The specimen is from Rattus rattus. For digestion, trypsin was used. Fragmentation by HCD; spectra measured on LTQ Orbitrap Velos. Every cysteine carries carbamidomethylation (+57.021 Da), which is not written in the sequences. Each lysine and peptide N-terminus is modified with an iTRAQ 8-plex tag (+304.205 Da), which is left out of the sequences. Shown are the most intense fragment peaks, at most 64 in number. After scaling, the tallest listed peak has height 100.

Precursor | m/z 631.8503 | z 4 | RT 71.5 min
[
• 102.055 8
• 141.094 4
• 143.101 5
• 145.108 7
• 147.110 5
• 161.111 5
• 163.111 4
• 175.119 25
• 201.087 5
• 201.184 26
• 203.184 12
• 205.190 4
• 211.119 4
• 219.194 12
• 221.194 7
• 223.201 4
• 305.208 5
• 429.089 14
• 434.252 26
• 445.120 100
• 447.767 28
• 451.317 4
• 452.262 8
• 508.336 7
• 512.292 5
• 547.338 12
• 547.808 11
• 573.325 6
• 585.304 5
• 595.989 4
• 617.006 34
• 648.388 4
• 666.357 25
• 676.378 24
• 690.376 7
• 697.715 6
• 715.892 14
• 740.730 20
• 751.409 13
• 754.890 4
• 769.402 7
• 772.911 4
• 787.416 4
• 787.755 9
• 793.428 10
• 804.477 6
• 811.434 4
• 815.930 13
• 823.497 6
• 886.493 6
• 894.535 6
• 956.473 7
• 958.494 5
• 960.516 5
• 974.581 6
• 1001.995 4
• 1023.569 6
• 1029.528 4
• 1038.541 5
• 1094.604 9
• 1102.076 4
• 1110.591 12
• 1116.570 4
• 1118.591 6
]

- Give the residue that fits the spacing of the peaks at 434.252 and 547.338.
  The gap equals 113.086 and corresponds to leucine or isoleucine (L/I), which has a residue mass of 113.084.

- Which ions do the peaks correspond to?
  y1: 175.12
y4: 823.50
y5: 894.54
y5 2+: 447.77
y6: 1023.57
y6 2+: 512.29
y7: 1094.60
y7 2+: 547.81
y10 2+: 690.38
y11 2+: 754.89
y12 2+: 811.43
y14 3+: 617.01
y16 3+: 697.72
b1: 434.25
b2: 547.34
b3: 676.38
b5 2+: 452.26
b7 2+: 573.33
b9 2+: 666.36
b10 2+: 715.89
b11 2+: 751.41
b12 2+: 815.93
b5-NH3: 886.49
a3: 648.39
internal EA: 201.09
Imm-E: 102.06
whole tag: 305.21

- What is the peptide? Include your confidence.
  ELEARLEDAVAEASKER
Confidence: 99%